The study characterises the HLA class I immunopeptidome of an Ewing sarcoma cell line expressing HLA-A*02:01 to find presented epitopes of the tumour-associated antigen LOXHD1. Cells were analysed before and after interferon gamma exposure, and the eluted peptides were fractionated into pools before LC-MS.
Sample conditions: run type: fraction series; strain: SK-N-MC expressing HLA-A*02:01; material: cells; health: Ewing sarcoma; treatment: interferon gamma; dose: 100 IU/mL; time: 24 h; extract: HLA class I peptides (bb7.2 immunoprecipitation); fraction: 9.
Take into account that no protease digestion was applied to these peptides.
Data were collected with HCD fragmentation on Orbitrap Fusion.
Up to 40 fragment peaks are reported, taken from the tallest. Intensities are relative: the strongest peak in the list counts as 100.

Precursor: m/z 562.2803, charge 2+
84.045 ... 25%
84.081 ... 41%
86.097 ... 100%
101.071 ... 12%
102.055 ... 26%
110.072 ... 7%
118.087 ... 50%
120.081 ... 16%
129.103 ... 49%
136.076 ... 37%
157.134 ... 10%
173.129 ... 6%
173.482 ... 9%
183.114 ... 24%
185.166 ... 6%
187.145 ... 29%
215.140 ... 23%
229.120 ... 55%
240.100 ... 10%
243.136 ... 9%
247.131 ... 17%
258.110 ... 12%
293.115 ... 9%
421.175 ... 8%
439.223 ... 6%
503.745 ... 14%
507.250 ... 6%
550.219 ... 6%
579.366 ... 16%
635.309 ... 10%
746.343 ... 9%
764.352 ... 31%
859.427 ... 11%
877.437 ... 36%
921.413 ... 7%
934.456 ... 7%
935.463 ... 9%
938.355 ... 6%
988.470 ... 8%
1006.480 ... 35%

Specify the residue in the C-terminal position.
V (valine).

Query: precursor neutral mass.
It comes to 1122.546 Da, via (m/z − 1.00728) × 2.

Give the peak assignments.
84.045 (imm. E-H2O) | 86.097 (imm. L/I) | 101.071 (imm. Q) | 102.055 (imm. E) | 118.087 (y1+) | 136.076 (imm. Y) | 187.145 (a2+) | 215.140 (b2+) | 229.120 (y2-H2O+) | 240.100 (internal EQ-H2O) | 243.136 (internal EI) | 247.131 (y2+) | 258.110 (internal EQ) | 293.115 (internal YE) | 421.175 (internal YEQ) | 507.250 (b4+) | 550.219 (internal YEQE) | 635.309 (b5+) | 746.343 (b6-H2O+) | 764.352 (b6+) | 859.427 (b7-H2O+) | 877.437 (b7+) | 988.470 (b8-H2O+) | 1006.480 (b8+)

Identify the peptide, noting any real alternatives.
TLYEQEIEV 99%

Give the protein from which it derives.
Procollagen galactosyltransferase 2 (COLGALT2, Q8IYK4), residues 362 to 370.

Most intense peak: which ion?
The annotation at m/z 86.097 is imm. L/I, which stands for the immonium ion of leucine or isoleucine.